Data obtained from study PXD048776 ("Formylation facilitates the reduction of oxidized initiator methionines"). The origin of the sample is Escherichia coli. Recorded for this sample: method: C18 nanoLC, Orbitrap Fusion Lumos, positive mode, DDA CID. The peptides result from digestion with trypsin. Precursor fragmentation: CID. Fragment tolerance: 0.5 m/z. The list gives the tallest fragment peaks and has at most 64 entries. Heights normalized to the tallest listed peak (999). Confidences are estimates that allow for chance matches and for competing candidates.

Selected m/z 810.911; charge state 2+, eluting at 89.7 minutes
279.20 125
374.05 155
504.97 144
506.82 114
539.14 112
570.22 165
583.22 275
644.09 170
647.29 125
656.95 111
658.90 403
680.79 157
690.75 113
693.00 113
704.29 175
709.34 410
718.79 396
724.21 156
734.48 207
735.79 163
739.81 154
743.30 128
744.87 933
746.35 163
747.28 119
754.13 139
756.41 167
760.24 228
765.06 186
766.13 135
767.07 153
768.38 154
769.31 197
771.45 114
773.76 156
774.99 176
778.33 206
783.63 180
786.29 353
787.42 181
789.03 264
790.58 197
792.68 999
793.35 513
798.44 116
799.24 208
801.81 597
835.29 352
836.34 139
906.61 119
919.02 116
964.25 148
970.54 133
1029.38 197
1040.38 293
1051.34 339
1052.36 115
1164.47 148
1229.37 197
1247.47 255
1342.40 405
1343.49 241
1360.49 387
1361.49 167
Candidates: {"LTEILSETC(+57.02)SIIGAN": "near certain"}
Modifications: carbamidomethylation on C9 | Molecular formula: C68H117N17O26S | Calculated monoisotopic mass: 1619.8076 Da | Bonds covered: 6 of 14 | Measured neutral mass: 1619.807 Da | Termini: one end was not made by the enzyme | Stretches of unproven order: L1-I4, T8-I11, G13-N15
Matched peaks:
279.20 125 n/a
374.05 155 y4
504.97 144 n/a
506.82 114 n/a
539.14 112 n/a
570.22 165 b5
583.22 275 n/a
644.09 170 n/a
647.29 125 n/a
656.95 111 n/a
658.90 403 n/a
680.79 157 n/a
690.75 113 n/a
693.00 113 n/a
704.29 175 n/a
709.34 410 n/a
718.79 396 n/a
724.21 156 n/a
734.48 207 n/a
735.79 163 n/a
739.81 154 n/a
743.30 128 n/a
744.87 933 n/a
746.35 163 n/a
747.28 119 n/a
754.13 139 n/a
756.41 167 n/a
760.24 228 n/a
765.06 186 n/a
766.13 135 n/a
767.07 153 n/a
768.38 154 b7-H2O
769.31 197 n/a
771.45 114 n/a
773.76 156 n/a
774.99 176 n/a
778.33 206 n/a
783.63 180 n/a
786.29 353 b7
787.42 181 b7 iso1
789.03 264 n/a
790.58 197 n/a
792.68 999 n/a
793.35 513 n/a
798.44 116 n/a
799.24 208 n/a
801.81 597 precursor-H2O^2+
835.29 352 y8
836.34 139 y8 iso1
906.61 119 n/a
919.02 116 n/a
964.25 148 y9
970.54 133 n/a
1029.38 197 b9-H2O
1040.38 293 n/a
1051.34 339 y10
1052.36 115 y10 iso1
1164.47 148 y11
1229.37 197 n/a
1247.47 255 b11
1342.40 405 n/a
1343.49 241 n/a
1360.49 387 b12
1361.49 167 b12 iso1